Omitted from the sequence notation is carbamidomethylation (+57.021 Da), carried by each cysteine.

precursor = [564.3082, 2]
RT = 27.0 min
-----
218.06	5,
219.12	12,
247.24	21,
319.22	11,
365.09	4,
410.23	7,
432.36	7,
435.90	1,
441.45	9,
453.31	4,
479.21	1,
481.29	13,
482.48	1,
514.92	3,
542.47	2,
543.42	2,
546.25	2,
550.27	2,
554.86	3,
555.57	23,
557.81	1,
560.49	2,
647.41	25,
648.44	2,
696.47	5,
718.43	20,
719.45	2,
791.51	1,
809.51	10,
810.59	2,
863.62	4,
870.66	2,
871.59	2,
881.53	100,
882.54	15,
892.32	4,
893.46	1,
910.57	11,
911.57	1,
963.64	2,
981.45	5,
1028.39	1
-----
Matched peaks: y2 at 218.06, y3 at 319.22, y4 at 432.36, y6 at 647.41, y7 at 718.43, y8 at 881.53, y8 2+ at 441.45, y9 2+ at 514.92, b2 at 247.24, b3 at 410.23, b4 at 481.29, b6 at 696.47, b7 at 809.51, b8 at 910.57, b9 at 981.45, y5-H2O at 542.47, y8-H2O at 863.62, b5-H2O at 550.27, b9-H2O at 963.64, a2 at 219.12, a4 at 453.31, precursor-H2O 2+ at 555.57, b4 13C at 482.48, y6 13C at 648.44, y7 13C at 719.45, b7 13C at 810.59, y8 13C at 882.54, b8 13C at 911.57
Peptide: VFYASQITAK (75%) or VFYASQLTAK (25%)
Observed mass: 1126.602 Da

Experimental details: Proteolytic enzyme: trypsin. MS instrument: LTQ Orbitrap. The fragment scans are low resolution (about ±0.5 m/z).